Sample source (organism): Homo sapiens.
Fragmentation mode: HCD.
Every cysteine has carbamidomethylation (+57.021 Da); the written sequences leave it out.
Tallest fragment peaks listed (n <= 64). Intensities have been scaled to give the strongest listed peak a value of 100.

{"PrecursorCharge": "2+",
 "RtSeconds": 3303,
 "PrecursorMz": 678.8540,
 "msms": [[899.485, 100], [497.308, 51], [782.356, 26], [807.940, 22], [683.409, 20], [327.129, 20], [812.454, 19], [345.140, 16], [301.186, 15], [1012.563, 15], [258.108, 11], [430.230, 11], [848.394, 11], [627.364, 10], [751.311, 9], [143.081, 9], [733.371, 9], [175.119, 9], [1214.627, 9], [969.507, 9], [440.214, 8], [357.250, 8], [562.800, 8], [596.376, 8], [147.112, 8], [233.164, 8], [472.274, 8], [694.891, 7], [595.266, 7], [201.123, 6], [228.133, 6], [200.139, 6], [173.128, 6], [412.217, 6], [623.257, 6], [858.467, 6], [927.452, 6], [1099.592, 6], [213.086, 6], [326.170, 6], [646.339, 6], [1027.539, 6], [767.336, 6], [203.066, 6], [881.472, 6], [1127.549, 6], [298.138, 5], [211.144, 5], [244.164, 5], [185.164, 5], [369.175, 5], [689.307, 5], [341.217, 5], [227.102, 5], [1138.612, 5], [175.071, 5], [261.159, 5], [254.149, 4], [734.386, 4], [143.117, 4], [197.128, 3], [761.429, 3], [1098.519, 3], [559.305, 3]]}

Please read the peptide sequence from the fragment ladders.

Precursor: m/z 678.8540; charge: 2+; neutral mass: 1355.693 Da.

With water plus a proton (19.018) as the starting point, the y ladder from the C-terminus reads:
y1 147.112: +128.094 = K
y2 244.164: +97.052 = P
y3 301.186: +57.022 = G
y5 497.308: +196.122 = a gap that fits P + V (order open)
y6 596.376: +99.068 = V
y7 683.409: +87.033 = S
y8 812.454: +129.045 = E
y9 899.485: +87.031 = S
y10 1012.563: +113.078 = L/I
y11 1099.592: +87.029 = S
y12 1214.627: +115.035 = D
Step from the final y ion to the whole peptide (MH+): 142.07 = perhaps A + A

The b-ion series, read from the N-terminus, with a start of 1.007 (one proton):
b2 143.081: +142.074 = perhaps A + A
b3 258.108: +115.027 = D
b4 345.140: +87.032 = S

What the steps support is <gap 142.074>DSLSESV<gap 196.122>GPK; they leave the rest open. Any L could be I.

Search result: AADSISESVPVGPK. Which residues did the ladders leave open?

Gap 142.074 -> AA (142.074)
Gap 196.122 -> PV (196.121)
Total: 1355.693 Da calculated, 1355.693 Da from the precursor.

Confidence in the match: 99%
Peak annotations: 143.081 = b2, 147.112 = y1, 173.128 = int(SI-28), 175.071 = int(DS-28), 197.128 = int(VP), 201.123 = int(SI), 203.066 = int(DS), 244.164 = y2, 254.149 = int(PVG), 258.108 = b3, 301.186 = y3, 327.129 = b4-18, 345.140 = b4, 440.214 = b5-18, 497.308 = y5, 596.376 = y6, 683.409 = y7, 812.454 = y8, 881.472 = y9-18, 899.485 = y9, 1012.563 = y10, 1099.592 = y11, 1214.627 = y12